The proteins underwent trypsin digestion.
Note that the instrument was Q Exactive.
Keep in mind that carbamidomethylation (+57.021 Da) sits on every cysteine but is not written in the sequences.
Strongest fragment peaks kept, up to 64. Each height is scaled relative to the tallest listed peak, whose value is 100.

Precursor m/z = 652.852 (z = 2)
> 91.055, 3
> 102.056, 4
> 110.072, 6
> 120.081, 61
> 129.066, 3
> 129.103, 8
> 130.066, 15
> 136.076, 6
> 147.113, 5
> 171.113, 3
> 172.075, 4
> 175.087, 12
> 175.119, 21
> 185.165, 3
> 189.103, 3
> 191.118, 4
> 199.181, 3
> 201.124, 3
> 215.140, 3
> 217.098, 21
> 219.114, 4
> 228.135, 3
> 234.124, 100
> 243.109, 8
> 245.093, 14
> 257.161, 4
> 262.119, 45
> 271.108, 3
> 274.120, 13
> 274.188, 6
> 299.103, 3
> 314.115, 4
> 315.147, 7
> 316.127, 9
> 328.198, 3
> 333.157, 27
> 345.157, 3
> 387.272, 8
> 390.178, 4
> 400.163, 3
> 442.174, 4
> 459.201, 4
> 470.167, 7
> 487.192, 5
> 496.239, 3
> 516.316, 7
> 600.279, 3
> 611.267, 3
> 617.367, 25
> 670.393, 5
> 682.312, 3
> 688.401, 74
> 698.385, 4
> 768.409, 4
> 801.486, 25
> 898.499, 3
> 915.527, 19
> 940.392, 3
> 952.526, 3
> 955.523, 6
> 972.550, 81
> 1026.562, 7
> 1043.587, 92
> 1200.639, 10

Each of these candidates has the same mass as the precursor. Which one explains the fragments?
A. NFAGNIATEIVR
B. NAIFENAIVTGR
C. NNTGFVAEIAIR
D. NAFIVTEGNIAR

Result: A, NFAGNIATEIVR. b and y ions with a match: 13 for A, 1 for B, 1 for C and 3 for D.

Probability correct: 99%
Peak assignments:
102.056	E immonium
120.081	F immonium
129.066	internal-AG
175.119	y1
191.118	internal-FA-CO
219.114	internal-FA
228.135	internal-NI
234.124	a2
243.109	internal-AGN
245.093	b2-NH3
257.161	y2-NH3
262.119	b2
274.188	y2
315.147	b3-H2O
316.127	b3-NH3
333.157	b3
387.272	y3
390.178	b4
487.192	b5-NH3
516.316	y4
600.279	b6-NH3
617.367	y5
670.393	y6-H2O
688.401	y6
801.486	y7
898.499	y8-NH3
915.527	y8
955.523	y9-NH3
972.550	y9
1026.562	y10-NH3
1043.587	y10